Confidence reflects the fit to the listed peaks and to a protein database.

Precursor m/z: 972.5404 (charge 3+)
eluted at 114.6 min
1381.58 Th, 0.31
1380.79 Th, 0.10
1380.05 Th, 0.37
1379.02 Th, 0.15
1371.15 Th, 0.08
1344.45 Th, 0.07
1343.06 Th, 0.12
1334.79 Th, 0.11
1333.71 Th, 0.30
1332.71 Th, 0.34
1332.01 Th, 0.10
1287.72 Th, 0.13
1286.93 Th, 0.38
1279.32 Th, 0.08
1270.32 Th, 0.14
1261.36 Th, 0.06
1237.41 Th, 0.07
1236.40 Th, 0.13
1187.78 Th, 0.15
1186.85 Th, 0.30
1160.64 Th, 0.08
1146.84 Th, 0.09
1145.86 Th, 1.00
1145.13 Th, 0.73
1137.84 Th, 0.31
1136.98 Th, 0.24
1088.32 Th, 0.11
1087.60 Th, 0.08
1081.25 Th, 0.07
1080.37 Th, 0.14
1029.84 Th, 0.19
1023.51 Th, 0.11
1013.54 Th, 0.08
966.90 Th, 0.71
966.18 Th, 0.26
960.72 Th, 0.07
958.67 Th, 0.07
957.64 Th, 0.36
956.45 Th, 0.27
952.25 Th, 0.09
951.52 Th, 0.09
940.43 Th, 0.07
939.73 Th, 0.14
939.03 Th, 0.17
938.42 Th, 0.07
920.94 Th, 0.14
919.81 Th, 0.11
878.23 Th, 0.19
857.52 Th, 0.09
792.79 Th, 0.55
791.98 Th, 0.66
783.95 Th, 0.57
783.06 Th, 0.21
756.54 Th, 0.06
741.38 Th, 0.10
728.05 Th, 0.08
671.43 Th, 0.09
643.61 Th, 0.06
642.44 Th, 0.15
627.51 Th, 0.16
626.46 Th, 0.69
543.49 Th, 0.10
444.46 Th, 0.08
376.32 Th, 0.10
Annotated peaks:
* 376.32 = y1 +K(tmt)
* 626.46 = y3 +SY
* 741.38 = y4 +D
* 671.43 = y7++ +NK(tmt)E
* 728.05 = y8++ +I
* 878.23 = y11++ +GDQ
* 951.52 = y12++ +F
* 1029.84 = y14++ +VG
* 1080.37 = y15++ +T
* 1186.85 = y17++ +VN
* 1236.40 = y18++ +V
* 1286.93 = y19++ +T
* 444.46 = b2 +(tmt)-LT
* 543.49 = b3 +V
* 642.44 = b4 +V
* 756.54 = b5 +N
* 857.52 = b6 +T
* 956.45 = b7 +V
* 1013.54 = b8 +G
* 1160.64 = b9 +F
* 1332.71 = b11 +GD
* 1023.51 = b15++
* 1087.60 = b16++ +E
* 1145.13 = b17++ +D
* 1270.32 = b19++ +SY
* 1261.36 = b19-H2O++
* 966.18 = prec-H2O+++
* 627.51 = y3 isotope
* 643.61 = b4 isotope
* 1333.71 = b11 isotope
Possible peptides:
- (tmt)-LTVVNTVGFGDQINK(tmt)EDSYK(tmt) via the M+1 peak: 99%
Molecular formula: C122[13C]12H215N28[15N]3O40
Bond coverage: 16 of 19
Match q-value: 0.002
Source protein: NFKB repressing factor (NKRF, A0A671X553)
Protein positions: 97-116
Protein's organism: Sparus aurata
Neutral mass: 2914.599 Da (M+1 peak)
Stretches of unproven order: G10-D11, N14-K15, S18-Y19

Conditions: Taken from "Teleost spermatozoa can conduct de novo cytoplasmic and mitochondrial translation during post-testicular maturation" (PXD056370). The origin of the sample is Sparus aurata. The study asks whether gilthead seabream spermatozoa synthesise proteins during post-testicular maturation. Germ cells and spermatozoa at successive stages (testicular haploid germ cells, intratesticular, excurrent duct and ejaculated sperm) were compared by TMT quantitative proteomics, complemented by in vitro incubation, motility assays and polysome profiling. Protease: trypsin. Frag. method: CID. Fragment masses are of low resolution, good to about 0.5 m/z.